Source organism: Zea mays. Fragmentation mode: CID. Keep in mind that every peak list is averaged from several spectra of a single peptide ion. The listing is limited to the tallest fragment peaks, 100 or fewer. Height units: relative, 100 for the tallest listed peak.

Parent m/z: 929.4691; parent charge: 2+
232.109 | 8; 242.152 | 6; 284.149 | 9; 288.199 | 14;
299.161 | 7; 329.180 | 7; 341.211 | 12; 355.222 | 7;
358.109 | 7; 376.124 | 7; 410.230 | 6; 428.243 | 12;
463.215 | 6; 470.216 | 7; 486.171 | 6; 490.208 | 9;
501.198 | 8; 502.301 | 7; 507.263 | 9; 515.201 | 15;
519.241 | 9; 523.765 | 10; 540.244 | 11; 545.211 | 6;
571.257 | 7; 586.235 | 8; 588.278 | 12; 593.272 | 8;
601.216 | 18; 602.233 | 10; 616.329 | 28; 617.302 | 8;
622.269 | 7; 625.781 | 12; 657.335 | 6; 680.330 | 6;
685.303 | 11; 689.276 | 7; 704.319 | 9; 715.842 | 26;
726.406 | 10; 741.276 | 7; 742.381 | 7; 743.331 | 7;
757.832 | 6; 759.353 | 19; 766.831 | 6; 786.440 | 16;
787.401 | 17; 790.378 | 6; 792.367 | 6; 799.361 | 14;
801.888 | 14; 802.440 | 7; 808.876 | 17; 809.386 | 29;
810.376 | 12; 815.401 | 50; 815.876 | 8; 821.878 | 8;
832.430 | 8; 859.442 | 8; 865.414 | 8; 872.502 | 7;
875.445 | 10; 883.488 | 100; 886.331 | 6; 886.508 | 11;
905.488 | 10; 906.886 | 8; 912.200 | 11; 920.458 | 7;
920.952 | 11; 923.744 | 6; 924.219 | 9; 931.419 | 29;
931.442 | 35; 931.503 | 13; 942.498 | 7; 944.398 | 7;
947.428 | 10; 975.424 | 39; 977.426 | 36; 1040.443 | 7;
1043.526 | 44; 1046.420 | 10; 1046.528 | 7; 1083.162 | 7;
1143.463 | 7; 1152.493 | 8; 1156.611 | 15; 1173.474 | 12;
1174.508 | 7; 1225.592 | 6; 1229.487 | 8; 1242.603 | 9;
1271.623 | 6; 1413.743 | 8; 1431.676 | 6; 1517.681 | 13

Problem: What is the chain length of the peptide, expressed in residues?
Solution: Number of residues: 18.

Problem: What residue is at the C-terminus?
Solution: Arginine, R.

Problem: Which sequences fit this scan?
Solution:
1. AGIVSC[Carbamidomethyl]GGLC[Carbamidomethyl]PGLNDVIR (prob. 0.99)

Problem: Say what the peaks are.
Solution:
m/z 242.152: b3+
m/z 288.199: y2+
m/z 341.211: b4+
m/z 410.230: b5-H2O+
m/z 428.243: b5+
m/z 502.301: y4+
m/z 588.278: b6+
m/z 616.329: y5+
m/z 715.842: y13++
m/z 759.353: y14++
m/z 786.440: y7+
m/z 787.401: a9+
m/z 808.876: y15++
m/z 809.386: y15++ M+1
m/z 815.401: b9+
m/z 865.414: y16++
m/z 883.488: y8+
m/z 920.458: precursor-H2O++
m/z 920.952: precursor-NH3++
m/z 947.428: a10+
m/z 975.424: b10+
m/z 1043.526: y9+
m/z 1156.611: y10+
m/z 1242.603: b13+
m/z 1517.681: y14+

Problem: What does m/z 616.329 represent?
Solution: The identity of the m/z 616.329 peak is y5+: the last 5 residues (NDVIR), charge 1+.

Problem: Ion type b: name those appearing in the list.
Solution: b3, b4, b5, b6, b9, b10 and b13.

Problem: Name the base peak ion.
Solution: Assignment for m/z 883.488: y8+, i.e. the last 8 residues (PGLNDVIR), charge 1+.